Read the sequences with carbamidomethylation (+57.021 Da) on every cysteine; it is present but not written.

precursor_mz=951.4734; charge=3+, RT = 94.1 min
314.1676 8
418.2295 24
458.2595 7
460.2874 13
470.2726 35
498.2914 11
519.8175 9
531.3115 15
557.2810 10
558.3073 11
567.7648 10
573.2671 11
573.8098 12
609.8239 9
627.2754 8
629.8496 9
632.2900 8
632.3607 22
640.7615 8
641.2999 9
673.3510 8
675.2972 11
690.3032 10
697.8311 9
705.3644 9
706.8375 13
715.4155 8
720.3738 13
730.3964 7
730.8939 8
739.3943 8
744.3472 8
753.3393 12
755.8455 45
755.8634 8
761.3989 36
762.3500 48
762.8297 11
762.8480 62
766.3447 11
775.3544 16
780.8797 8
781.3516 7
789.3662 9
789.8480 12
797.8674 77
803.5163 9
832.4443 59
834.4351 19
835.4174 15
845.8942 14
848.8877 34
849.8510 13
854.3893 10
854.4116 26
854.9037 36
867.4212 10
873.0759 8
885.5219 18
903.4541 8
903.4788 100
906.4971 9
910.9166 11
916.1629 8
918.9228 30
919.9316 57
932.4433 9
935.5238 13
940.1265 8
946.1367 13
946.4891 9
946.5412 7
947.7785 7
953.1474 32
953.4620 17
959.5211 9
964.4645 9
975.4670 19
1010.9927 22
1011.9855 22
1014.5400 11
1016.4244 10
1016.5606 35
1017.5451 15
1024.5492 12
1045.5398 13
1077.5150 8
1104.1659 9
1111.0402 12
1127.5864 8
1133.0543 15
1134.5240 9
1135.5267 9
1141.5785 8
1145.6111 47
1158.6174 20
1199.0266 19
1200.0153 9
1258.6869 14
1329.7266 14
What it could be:
* RVDVSYGGENGFNQAIELAAETLGDVK - confident
Modified residues: none; Elemental formula: C123H194N34O44; Theoretical neutral mass: 2851.3988 Da; Precursor mass error: -0.2 ppm; Matched intensity: 48%; Bond coverage: 15 of 26; Residues the ladder does not order: R1-V4, S5-Y6, G7-N10, N13-Q14, G24-K27
Peak assignments: 418.23 is y4, 470.27 is b4, 531.31 is y5, 567.76 is b11²⁺, 629.85 is y12²⁺, 632.29 is b12-H2O²⁺, 632.36 is y6, 641.30 is b12²⁺, 720.37 is b6, 753.34 is b14-H2O²⁺, 761.40 is y7, 762.35 is b14²⁺, 762.85 is b14²⁺ 13C, 789.37 is b15-NH3²⁺, 797.87 is b15²⁺, 832.44 is y8, 845.89 is b16-NH3²⁺, 854.41 is b16²⁺, 903.48 is y9, 918.92 is b17²⁺, 975.47 is b18²⁺, 1010.99 is b19²⁺, 1016.56 is y10, 1077.52 is b10, 1111.04 is b21²⁺, 1127.59 is y11-H2O, 1134.52 is b11, 1135.53 is b11 13C, 1145.61 is y11, 1258.69 is y12, 1329.73 is y13

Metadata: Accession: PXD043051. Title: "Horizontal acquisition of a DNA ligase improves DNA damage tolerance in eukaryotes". The sample under study is from Adineta vaga. Sample details: material: whole animal soluble protein extract. Digestion of the proteins employed trypsin. Acquisition was done on timsTOF Pro.